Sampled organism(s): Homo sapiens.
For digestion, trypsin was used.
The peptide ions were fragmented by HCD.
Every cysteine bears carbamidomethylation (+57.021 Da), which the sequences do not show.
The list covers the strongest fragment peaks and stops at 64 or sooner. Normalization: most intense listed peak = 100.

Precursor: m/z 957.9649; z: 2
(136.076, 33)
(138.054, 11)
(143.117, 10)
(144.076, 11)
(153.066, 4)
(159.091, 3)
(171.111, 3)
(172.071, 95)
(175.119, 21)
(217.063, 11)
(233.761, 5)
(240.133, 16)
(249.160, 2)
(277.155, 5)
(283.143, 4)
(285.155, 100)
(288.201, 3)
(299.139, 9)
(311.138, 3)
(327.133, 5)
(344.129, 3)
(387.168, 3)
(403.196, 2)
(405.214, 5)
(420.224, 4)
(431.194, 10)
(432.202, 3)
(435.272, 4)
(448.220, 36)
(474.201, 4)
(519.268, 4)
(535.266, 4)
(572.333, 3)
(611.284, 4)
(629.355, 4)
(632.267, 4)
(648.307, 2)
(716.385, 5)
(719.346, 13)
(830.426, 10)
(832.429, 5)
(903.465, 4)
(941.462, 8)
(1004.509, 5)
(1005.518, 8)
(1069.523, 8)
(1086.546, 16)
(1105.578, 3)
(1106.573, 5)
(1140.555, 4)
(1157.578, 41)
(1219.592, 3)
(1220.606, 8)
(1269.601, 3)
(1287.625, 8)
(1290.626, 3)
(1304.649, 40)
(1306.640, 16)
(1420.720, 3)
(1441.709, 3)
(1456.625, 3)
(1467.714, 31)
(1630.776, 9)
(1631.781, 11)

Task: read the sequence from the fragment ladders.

Precursor (2+) at m/z 957.9649: neutral mass 1913.915 Da.

Stepping through the y ions from the C-terminus, beginning from water plus a proton (19.018):
y1 175.119: +156.101 = R
y2 288.201: +113.082 = L/I
y3 435.272: +147.071 = F
y4 572.333: +137.061 = H
y5 629.355: +57.022 = G
y6 716.385: +87.030 = S
y7 830.426: +114.041 = N
y9 1086.546: +256.120 = possibly Q + Q
y10 1157.578: +71.032 = A
y11 1304.649: +147.071 = F
y12 1467.714: +163.065 = Y
y13 1630.776: +163.062 = Y
Last y ion to MH+: 284.15 = perhaps F + H, or Q + R (order unknown)

b ions, from the N-terminus, starting at a proton (1.007):
b ion 172.071: +171.064 = perhaps G + N (order unknown)
b ion 285.155: +113.084 = L/I
b ion 448.220: +163.065 = Y
b ion 611.284: +163.064 = Y

So far the sequence reads (171.064 Da)LYYFA(256.120 Da)NSGHFLR, with masses in place of the unread parts. Leu and Ile weigh the same, so both are written L.

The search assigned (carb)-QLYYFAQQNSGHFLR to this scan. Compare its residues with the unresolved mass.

Gap 171.064 -> (carb)-Q (171.064)
Gap 256.120 -> QQ (256.117)
The peptide's calculated mass is 1913.917 Da.

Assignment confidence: confident, 99%
Fragment ions: 136.076 imm(Y), 144.076 a1, 172.071 b1, 175.119 y1, 249.160 internal LY-CO, 277.155 internal LY, 283.143 internal YF-CO, 285.155 b2, 288.201 y2, 299.139 internal YY-CO, 311.138 internal YF, 327.133 internal YY, 420.224 a3, 431.194 b3-NH3, 435.272 y3, 448.220 b3, 474.201 internal YYF, 535.266 y9-NH3^2, 572.333 y4, 611.284 b4, 629.355 y5, 716.385 y6, 830.426 y7, 941.462 y8-NH3, 1069.523 y9-NH3, 1086.546 y9, 1140.555 y10-NH3, 1157.578 y10, 1287.625 y11-NH3, 1304.649 y11, 1467.714 y12, 1630.776 y13, 1631.781 y13 iso1